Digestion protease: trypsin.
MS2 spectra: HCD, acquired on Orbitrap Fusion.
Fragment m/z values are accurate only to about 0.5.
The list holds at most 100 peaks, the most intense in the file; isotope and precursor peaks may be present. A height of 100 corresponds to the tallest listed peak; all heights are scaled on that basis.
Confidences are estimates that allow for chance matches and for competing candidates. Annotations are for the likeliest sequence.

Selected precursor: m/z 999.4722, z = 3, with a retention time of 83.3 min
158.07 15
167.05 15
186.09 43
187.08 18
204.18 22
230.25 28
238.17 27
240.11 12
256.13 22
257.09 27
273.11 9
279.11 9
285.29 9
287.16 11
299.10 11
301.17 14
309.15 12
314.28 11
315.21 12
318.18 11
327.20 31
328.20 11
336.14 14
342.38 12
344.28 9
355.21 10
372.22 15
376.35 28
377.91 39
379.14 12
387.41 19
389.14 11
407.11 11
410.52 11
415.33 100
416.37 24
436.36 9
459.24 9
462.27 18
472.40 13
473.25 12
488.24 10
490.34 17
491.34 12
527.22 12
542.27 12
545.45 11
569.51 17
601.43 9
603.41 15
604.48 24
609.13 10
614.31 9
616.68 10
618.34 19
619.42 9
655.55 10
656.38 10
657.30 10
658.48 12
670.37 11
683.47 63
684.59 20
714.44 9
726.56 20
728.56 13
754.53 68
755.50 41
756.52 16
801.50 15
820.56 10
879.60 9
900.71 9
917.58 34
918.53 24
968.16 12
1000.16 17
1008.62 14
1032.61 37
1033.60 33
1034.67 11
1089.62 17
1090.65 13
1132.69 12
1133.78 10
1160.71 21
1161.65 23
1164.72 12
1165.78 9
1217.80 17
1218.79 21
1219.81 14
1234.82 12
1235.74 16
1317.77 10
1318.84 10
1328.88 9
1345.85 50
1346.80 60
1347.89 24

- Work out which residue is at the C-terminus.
  N (asparagine).

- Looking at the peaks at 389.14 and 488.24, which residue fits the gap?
  The residue mass of valine (V) is 99.07, which matches the gap of 99.10.

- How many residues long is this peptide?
  Peptide length = 29 residues.

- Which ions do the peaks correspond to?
  204.18 → y2
318.18 → y3
389.14 → y4
488.24 → y5
415.33 → b2
569.51 → b4
683.47 → b5
754.53 → b6
377.91 → b6^2
917.58 → b7
1032.61 → b8
1089.62 → b9
1160.71 → b10
1345.85 → b12
186.09 → y2-H2O
301.17 → y3-NH3
372.22 → y4-NH3
1132.69 → a10
1317.77 → a12
416.37 → b2 isotope
684.59 → b5 isotope
755.50 → b6 isotope
918.53 → b7 isotope
1090.65 → b9 isotope

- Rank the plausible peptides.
  [TMT6plex]-GQPGNAYDGAGQPSAAYLSMSQGAVANAN
How sure: 99%

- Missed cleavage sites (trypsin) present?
  No missed cleavages.

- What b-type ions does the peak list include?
  b2, b4, b5, b6, b7, b8, b9, b10 and b12.

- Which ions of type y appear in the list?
  y2, y3, y4 and y5.

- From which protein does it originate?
  RNA-binding protein 14 (RBM14, Q96PK6), residues 542 to 570.